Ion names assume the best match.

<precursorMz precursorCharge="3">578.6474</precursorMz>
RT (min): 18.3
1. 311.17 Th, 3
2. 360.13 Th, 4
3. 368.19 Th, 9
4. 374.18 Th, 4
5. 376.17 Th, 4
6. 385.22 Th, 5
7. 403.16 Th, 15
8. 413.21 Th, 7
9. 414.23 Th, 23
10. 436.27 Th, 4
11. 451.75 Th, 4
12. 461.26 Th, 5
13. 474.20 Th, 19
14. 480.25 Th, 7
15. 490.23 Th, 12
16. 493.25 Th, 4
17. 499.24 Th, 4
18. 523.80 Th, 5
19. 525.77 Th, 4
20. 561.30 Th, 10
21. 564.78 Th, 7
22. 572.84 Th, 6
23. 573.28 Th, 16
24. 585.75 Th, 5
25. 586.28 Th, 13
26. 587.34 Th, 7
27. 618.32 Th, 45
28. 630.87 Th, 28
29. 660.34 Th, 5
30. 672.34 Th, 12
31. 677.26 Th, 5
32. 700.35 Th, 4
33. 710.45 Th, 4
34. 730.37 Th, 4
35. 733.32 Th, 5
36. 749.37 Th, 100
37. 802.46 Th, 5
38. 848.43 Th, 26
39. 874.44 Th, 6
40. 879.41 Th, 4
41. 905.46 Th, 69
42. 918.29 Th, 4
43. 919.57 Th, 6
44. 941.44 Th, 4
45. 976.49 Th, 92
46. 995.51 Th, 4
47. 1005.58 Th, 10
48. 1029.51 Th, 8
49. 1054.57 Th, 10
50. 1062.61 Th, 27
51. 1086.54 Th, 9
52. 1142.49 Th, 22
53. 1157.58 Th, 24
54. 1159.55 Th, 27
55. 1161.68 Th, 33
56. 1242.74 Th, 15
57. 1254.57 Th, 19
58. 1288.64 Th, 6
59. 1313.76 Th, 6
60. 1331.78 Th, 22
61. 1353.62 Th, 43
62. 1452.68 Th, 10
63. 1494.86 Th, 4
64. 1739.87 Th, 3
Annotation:
b3: 403.16
b4: 474.20
b5: 573.28
y12²⁺: 630.87
b6: 672.34
y6: 710.45
y9: 1005.58
y10: 1062.61
y11: 1161.68
y12-H2O: 1242.74
y13-H2O: 1313.76
y13: 1331.78
y14: 1494.86
Best match: (pyro)-EQYAVVGHSAHIVTLK
Confidence: 40%
Precursor neutral mass: 1732.920 Da

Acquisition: The sample comes from Homo sapiens. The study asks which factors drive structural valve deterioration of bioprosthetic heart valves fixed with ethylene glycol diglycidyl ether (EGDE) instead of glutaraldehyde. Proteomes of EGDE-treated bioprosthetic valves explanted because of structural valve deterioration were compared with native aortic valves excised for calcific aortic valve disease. Digestion: trypsin. Spectra from maXis.